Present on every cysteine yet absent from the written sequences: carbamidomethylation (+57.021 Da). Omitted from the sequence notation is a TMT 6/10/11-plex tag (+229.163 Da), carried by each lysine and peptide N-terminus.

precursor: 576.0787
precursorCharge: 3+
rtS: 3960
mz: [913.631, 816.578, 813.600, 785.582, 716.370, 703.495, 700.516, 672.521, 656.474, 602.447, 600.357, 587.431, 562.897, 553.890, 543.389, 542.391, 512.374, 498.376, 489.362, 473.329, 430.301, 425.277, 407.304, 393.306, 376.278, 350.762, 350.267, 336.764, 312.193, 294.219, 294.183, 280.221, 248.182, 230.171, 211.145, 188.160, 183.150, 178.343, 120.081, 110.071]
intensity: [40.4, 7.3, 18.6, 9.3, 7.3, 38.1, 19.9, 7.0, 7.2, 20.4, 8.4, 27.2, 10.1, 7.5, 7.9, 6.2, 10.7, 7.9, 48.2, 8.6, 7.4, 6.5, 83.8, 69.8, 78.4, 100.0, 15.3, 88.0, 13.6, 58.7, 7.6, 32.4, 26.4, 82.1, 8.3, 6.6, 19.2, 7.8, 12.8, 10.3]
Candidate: KLIPITIIK, probability 99%
Molecular formula: C75[13C]12H155N14[15N]3O17 | Monoisotopic mass: 1725.2100 Da | Explained intensity: 68% | Bond coverage: 8 of 8 | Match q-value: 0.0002 | Source protein: Target of Nesh-SH3 (ABI3BP, Q7Z7G0) | Position in protein: 239-247 | Stretches of unproven order: none
Peak labels:
  183.150 int(IP-CO)
  211.145 int(IP)
  230.171 whole tag
  294.183 int(PIT-H2O)
  294.219 b1^2
  312.193 int(PIT)
  350.762 b2^2
  376.278 y1
  407.304 b3^2
  425.277 int(IPIT)
  489.362 y2
  512.374 b5^2
  553.890 b6-H2O^2
  562.897 b6^2
  587.431 b1
  602.447 y3
  672.521 a2
  700.516 b2
  703.495 y4
  813.600 b3
  816.578 y5
  913.631 y6

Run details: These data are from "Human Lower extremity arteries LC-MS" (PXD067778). Taxonomy: Homo sapiens. Sample conditions: material: lower extremity artery. Protein cleavage by trypsin. For these measurements the instrument was TripleTOF 5600 and fragmentation was done by HCD.